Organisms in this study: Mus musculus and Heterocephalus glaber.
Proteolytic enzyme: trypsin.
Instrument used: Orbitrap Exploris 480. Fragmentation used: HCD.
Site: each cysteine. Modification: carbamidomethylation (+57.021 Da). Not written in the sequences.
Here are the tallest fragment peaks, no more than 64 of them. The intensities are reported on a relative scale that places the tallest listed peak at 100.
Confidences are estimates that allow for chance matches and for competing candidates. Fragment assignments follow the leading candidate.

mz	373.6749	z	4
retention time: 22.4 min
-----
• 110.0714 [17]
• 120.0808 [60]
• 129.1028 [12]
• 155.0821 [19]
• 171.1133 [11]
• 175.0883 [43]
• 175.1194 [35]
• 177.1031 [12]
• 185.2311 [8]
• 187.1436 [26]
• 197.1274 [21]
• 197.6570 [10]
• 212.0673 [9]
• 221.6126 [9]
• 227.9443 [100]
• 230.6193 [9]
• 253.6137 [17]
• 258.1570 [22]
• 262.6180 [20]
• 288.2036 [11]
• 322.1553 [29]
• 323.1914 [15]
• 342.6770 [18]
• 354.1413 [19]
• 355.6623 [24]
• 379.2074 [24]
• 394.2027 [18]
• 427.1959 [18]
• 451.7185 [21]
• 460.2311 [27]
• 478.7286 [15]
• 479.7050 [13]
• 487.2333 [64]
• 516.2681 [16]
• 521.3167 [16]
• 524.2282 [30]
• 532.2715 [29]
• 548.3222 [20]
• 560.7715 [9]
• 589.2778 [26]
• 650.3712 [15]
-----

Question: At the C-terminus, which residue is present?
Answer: The residue is arginine (R).

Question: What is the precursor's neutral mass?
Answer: The neutral mass is 1490.670 Da, from (m/z − 1.00728) × 4.

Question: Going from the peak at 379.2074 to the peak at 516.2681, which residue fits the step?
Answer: Gap: 137.0607 | Match: histidine (H) | Residue mass: 137.0589

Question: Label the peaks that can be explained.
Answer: 175.1194 y1, 379.2074 y3, 516.2681 y4, 394.2027 y6(2+), 451.7185 y7(2+), 487.2333 y8(2+), 560.7715 y9(2+), 589.2778 y10(2+), 478.7286 y8-NH3(2+), 354.1413 b4-H2O, 479.7050 b9-H2O(2+), 110.0714 Imm-H, 120.0808 Imm-F

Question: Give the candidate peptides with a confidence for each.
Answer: QADGFADRDHFGR, very strong

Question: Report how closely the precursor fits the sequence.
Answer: Since the calculated m/z is 373.6735, the error works out to +3.6 ppm.